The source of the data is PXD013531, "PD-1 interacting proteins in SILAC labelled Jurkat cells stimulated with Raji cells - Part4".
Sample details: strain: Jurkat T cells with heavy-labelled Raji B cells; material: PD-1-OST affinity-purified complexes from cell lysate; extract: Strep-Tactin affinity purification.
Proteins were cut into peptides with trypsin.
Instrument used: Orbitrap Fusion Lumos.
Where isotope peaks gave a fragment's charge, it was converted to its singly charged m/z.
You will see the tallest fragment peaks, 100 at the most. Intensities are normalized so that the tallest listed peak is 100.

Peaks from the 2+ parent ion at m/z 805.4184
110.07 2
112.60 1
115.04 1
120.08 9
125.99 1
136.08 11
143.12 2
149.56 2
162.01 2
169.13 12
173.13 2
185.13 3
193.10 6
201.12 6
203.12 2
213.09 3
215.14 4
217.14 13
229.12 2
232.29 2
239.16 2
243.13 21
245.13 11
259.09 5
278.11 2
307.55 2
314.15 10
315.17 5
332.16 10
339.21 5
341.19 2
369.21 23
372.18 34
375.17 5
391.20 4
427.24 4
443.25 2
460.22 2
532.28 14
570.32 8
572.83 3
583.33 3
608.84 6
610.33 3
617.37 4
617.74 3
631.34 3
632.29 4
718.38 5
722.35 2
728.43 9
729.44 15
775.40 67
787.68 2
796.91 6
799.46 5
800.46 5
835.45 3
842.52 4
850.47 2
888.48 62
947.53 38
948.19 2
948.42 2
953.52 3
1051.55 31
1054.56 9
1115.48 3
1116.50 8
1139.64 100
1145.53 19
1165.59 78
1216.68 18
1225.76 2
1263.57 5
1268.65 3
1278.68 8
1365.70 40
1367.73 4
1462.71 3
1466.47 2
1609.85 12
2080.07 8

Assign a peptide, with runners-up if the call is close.
LMSINYLGSVYPSR(+10)
Confidence in the match: secure, 99%
Next best: none close

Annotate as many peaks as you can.
185.13 y1
369.21 y3
532.28 y4
631.34 y5
718.38 y6
775.40 y7
888.48 y8
1051.55 y9
1165.59 y10
1278.68 y11
1365.70 y12
245.13 b2
332.16 b3
722.35 b6
314.15 b3-H2O
427.24 b4-H2O
217.14 a2
796.91 precursor-NH3++
173.13 int. SI-CO
201.12 int. SI
278.11 int. NY
315.17 int. SIN
391.20 int. INY
136.08 immonium Y

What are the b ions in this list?
b2, b3 and b6.

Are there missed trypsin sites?
Missed cleavages: none.

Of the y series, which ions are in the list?
y1, y3, y4, y5, y6, y7, y8, y9, y10, y11 and y12.